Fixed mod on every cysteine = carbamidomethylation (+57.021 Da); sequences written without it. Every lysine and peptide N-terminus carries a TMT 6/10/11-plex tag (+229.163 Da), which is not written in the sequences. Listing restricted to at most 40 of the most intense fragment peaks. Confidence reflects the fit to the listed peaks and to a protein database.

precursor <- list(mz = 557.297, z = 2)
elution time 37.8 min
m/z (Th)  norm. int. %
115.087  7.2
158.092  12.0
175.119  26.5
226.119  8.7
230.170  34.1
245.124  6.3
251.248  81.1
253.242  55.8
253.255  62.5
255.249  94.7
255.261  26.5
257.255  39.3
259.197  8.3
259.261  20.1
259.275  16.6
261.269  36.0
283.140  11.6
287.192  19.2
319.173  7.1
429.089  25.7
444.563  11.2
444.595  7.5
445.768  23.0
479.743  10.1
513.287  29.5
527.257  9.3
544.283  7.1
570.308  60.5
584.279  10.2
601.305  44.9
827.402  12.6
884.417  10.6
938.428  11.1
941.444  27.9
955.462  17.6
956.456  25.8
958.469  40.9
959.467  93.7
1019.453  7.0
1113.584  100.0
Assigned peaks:
175.12,y1 +R
319.17,y3 +GS
544.28,y5 +PQ
601.31,y6 +G
827.40,y8 +PE
287.19,b1 +G
513.29,b3 +PE
570.31,b4 +G
158.09,y1-NH3
245.12,y2-NH3
527.26,y5-NH3
584.28,y6-NH3
259.20,a1
1113.58,p
283.14,internal-GPQ
230.17,tag ion
Likeliest peptide: GPEGPQGSR (very high)
Modifications: only the fixed ones; Molecular formula: C43[13C]4H77N14[15N]O16; Monoisotopic mass: 1112.5777 Da; Explained intensity: 34%; From protein: Collagen, type I, alpha 1b (A0A3Q2E2Q0); Protein positions: 290-298; Taxon: Cyprinodon variegatus; Order not fixed by the main ion series: P2-E3, P5-Q6, G7-S8

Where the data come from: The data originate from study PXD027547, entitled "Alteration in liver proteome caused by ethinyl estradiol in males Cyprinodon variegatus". The material is from Cyprinodon variegatus. Sample details: run type: fraction series; material: liver; sex: male; TMT mix: 5 ethinyl estradiol 100 ng/L pools and 5 solvent control (DMSO) pools; time: 7 days exposure. Protein cleavage by trypsin. Acquired on LTQ Orbitrap Elite.